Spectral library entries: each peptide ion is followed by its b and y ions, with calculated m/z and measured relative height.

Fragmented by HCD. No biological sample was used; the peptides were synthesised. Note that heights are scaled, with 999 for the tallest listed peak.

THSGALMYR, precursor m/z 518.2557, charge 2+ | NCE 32
<175.119, 70> = y1
<239.114, 629> = b2
<326.146, 70> = b3
<338.182, 20> = y2
<454.204, 10> = b5
<467.732, 240> = y8 2+
<469.223, 30> = y3
<567.289, 10> = b6
<582.307, 40> = y4
<653.344, 30> = y5
<710.365, 280> = y6
<797.397, 999> = y7

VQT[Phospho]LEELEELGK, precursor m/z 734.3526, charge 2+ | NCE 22
<147.113, 60> = y1
<204.134, 290> = y2
<228.134, 579> = b2
<317.218, 150> = y3
<409.148, 120> = b3
<446.261, 130> = y4
<522.232, 120> = b4
<575.304, 190> = y5
<651.275, 160> = b5
<684.818, 999> = y11 2+
<688.388, 140> = y6
<780.318, 90> = b6
<817.430, 300> = y7
<893.402, 80> = b7
<946.473, 599> = y8
<1059.557, 180> = y9
<1151.487, 60> = b9
<1240.571, 619> = y10
<1264.571, 80> = b10

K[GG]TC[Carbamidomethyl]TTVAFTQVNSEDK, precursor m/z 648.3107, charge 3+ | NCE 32
<147.113, 200> = y1
<262.140, 270> = y2
<344.193, 80> = b2
<353.663, 30> = b5 2+
<391.182, 70> = y3
<403.197, 30> = b6 2+
<410.196, 40> = y7 2+
<438.716, 50> = b7 2+
<460.720, 60> = y8 2+
<478.214, 330> = y4
<504.223, 90> = b3
<562.774, 60> = b9 2+
<592.257, 719> = y5
<605.271, 100> = b4
<626.803, 40> = b10 2+
<691.326, 999> = y6
<706.319, 490> = b5
<805.387, 539> = b6
<819.384, 509> = y7
<841.396, 40> = b14 2+
<876.424, 699> = b7
<920.432, 859> = y8
<1023.493, 160> = b8
<1067.500, 450> = y9
<1138.537, 230> = y10

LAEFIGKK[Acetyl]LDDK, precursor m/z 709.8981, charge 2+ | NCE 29
<147.113, 160> = y1
<185.128, 370> = b2
<262.140, 529> = y2
<314.171, 430> = b3
<377.167, 120> = y3
<423.240, 30> = y7 2+
<461.239, 360> = b4
<479.782, 60> = y8 2+
<490.251, 110> = y4
<553.316, 340> = y9 2+
<574.324, 80> = b5
<617.838, 539> = y10 2+
<631.345, 40> = b6
<653.356, 500> = y11 2+
<660.356, 160> = y5
<759.440, 10> = b7
<788.451, 120> = y6
<845.473, 999> = y7
<929.545, 80> = b8
<958.557, 470> = y8
<1042.630, 70> = b9
<1105.625, 300> = y9
<1157.656, 270> = b10
<1234.668, 170> = y10
<1272.683, 110> = b11
<1305.705, 30> = y11

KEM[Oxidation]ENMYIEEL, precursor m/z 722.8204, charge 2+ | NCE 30
<132.102, 580> = y1
<258.145, 16> = b2
<261.145, 193> = y2
<324.637, 32> = b5 2+
<390.187, 210> = y3
<405.180, 32> = b3
<471.688, 193> = b7 2+
<503.271, 32> = y4
<528.230, 113> = b8 2+
<534.223, 48> = b4
<592.752, 48> = b9 2+
<648.266, 161> = b5
<666.334, 32> = y5
<779.306, 741> = b6
<942.370, 999> = b7
<1055.454, 660> = b8
<1184.496, 387> = b9
<1313.539, 81> = b10

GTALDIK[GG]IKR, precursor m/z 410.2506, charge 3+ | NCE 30
<159.076, 290> = b2
<175.119, 290> = y1
<230.114, 20> = b3
<303.214, 230> = y2
<329.722, 150> = y4 2+
<386.264, 639> = y5 2+
<416.298, 340> = y3
<443.777, 999> = y6 2+
<500.319, 899> = y7 2+
<527.816, 10> = b9 2+
<535.838, 929> = y8 2+
<586.362, 20> = y9 2+
<658.436, 519> = y4
<771.520, 220> = y5
<886.547, 599> = y6
<999.631, 20> = y7

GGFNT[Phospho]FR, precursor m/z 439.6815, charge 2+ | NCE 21
<115.050, 100> = b2
<175.119, 200> = y1
<262.119, 240> = b3
<309.126, 30> = y4 2+
<322.187, 360> = y2
<376.162, 90> = b4
<382.660, 999> = y5 2+
<411.171, 220> = y6 2+
<503.201, 140> = y3
<617.244, 789> = y4
<764.313, 190> = y5

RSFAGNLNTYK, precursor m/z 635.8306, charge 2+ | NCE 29
<147.113, 538> = y1
<310.176, 692> = y2
<373.701, 77> = b7 2+
<411.224, 384> = y3
<462.246, 154> = b4
<481.246, 538> = b9 2+
<519.267, 77> = b5
<525.267, 154> = y4
<633.310, 538> = b6
<746.394, 538> = b7
<860.437, 692> = b8
<961.485, 999> = b9
<1114.553, 77> = y10
<1124.548, 538> = b10

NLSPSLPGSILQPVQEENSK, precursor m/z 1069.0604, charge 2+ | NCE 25
<228.134, 170> = b2
<234.145, 20> = y2
<315.166, 110> = b3
<348.188, 30> = y3
<412.219, 20> = b4
<477.230, 30> = y4
<499.251, 50> = b5
<606.273, 50> = y5
<612.335, 290> = b6
<709.388, 10> = b7
<734.332, 70> = y6
<763.396, 250> = y14 2+
<819.938, 70> = y15 2+
<911.981, 899> = y17 2+
<930.453, 579> = y8
<955.497, 310> = y18 2+
<966.525, 40> = b10
<1012.039, 10> = y19 2+
<1058.511, 120> = y9
<1079.609, 50> = b11
<1171.595, 150> = y10
<1207.668, 140> = b12
<1284.679, 50> = y11
<1371.711, 30> = y12
<1403.789, 20> = b14
<1428.733, 40> = y13
<1525.786, 999> = y14
<1531.848, 10> = b15
<1638.870, 20> = y15
<1725.902, 20> = y16
<1822.954, 100> = y17
<1909.987, 20> = y18